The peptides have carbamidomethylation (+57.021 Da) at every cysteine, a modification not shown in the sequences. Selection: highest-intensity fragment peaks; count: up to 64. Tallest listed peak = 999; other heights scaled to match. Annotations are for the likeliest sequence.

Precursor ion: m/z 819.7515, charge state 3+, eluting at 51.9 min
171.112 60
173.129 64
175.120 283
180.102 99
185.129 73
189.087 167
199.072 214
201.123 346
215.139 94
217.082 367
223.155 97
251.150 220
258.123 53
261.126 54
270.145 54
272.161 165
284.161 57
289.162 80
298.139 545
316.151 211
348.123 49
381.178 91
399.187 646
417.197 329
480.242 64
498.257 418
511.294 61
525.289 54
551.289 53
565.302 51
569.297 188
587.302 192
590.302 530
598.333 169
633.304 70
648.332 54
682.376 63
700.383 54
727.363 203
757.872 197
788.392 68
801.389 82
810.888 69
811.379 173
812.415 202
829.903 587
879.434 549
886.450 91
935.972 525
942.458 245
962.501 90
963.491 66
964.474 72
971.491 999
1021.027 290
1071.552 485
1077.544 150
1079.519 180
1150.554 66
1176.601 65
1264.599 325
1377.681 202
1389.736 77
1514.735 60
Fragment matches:
175.12	y1 +R
289.16	y2 +N
590.30	y5 +PFG
727.36	y6 +H
942.46	y8 +SQ
1079.52	y9 +H
1150.55	y10 +A
1264.60	y12 +GG
1377.68	y13 +L
1514.74	y14 +H
757.87	y14 2+
801.39	y15 2+ +S
829.90	y16 2+ +G
879.43	y17 2+ +V
935.97	y18 2+ +L
971.49	y19 2+ +A
1021.03	y20 2+ +V
1071.55	y21 2+ +T
217.08	b2 +DT
316.15	b3 +V
417.20	b4 +T
587.30	b6 +VA
700.38	b7 +L
962.50	y19-H2O 2+
199.07	b2-H2O
298.14	b3-H2O
399.19	b4-H2O
498.26	b5-H2O
569.30	b6-H2O
682.38	b7-H2O
189.09	a2
171.11	internal-VA
173.13	internal-TV-CO
185.13	internal-AL
201.12	internal-TV
223.16	internal-HL-CO
251.15	internal-HL
272.16	internal-TVA
Candidate: DTVTVALVGSHLGGAHSQHPFGNR
Assignment confidence: almost certain, 99%
Not ruled out: -
PTMs: none
Chemical formula: C106H165N35O33
Intensity explained: 83%
Bond coverage: 18 of 23
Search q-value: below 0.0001
Source protein: TonB-dependent receptor (MXAN_6044, Q1CZJ4)
Neutral mass: 2456.233 Da

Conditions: Biological source: Myxococcus xanthus DK 1622. The digestion used trypsin. Instrument | Q Exactive.